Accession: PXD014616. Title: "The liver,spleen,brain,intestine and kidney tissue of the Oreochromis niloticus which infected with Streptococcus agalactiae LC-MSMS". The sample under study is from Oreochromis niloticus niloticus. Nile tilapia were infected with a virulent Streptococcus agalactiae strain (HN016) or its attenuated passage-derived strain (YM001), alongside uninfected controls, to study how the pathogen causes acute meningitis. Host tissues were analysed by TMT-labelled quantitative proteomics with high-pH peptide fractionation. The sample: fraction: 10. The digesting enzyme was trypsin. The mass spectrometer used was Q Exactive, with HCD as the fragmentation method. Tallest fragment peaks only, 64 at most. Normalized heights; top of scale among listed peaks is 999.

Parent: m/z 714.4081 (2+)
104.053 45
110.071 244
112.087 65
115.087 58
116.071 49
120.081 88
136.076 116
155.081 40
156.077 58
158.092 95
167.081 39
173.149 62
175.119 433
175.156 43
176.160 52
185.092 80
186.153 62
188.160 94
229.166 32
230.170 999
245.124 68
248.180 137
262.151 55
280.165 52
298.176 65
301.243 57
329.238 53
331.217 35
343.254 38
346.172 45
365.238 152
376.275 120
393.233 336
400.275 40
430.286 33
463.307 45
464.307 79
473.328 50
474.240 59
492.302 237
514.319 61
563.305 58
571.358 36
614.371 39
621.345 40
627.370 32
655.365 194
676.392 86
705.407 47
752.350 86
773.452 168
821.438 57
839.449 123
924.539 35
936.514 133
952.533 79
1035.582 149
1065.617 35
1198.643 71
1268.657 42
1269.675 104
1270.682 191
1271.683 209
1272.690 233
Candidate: [TMT6plex]-YVYPSILTSR
Estimated confidence: 99%
Mods: a TMT 6/10/11-plex tag on the N-terminus | Chemical formula: C64[13C]4H107N14[15N]O18 | Theoretical neutral mass: 1426.8023 Da | Explained intensity: 60% | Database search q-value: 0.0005 | Measured neutral mass: 1426.802 Da | Order taken from the database: none
Fragment assignments:
104.053 45 n/a
110.071 244 n/a
112.087 65 imm R-NH3
115.087 58 n/a
116.071 49 n/a
120.081 88 n/a
136.076 116 imm Y
155.081 40 n/a
156.077 58 n/a
158.092 95 y1-NH3
167.081 39 PS-H2O internal
173.149 62 n/a
175.119 433 y1
175.156 43 n/a
176.160 52 n/a
185.092 80 PS internal
186.153 62 n/a
188.160 94 n/a
229.166 32 n/a
230.170 999 tag ion
245.124 68 y2-NH3
248.180 137 n/a
262.151 55 y2
280.165 52 PSI-H2O internal
298.176 65 PSI internal
301.243 57 n/a
329.238 53 n/a
331.217 35 n/a
343.254 38 n/a
346.172 45 y3-NH3
365.238 152 a1
376.275 120 n/a
393.233 336 b1
400.275 40 n/a
430.286 33 n/a
463.307 45 n/a
464.307 79 a2
473.328 50 n/a
474.240 59 n/a
492.302 237 b2
514.319 61 n/a
563.305 58 n/a
571.358 36 y5-H2O
614.371 39 n/a
621.345 40 n/a
627.370 32 a3
655.365 194 b3
676.392 86 y6
705.407 47 parent-H2O++
752.350 86 n/a
773.452 168 y7
821.438 57 b5-H2O
839.449 123 b5
924.539 35 a6
936.514 133 y8
952.533 79 b6
1035.582 149 y9
1065.617 35 b7
1198.643 71 n/a
1268.657 42 n/a
1269.675 104 n/a
1270.682 191 n/a
1271.683 209 n/a
1272.690 233 n/a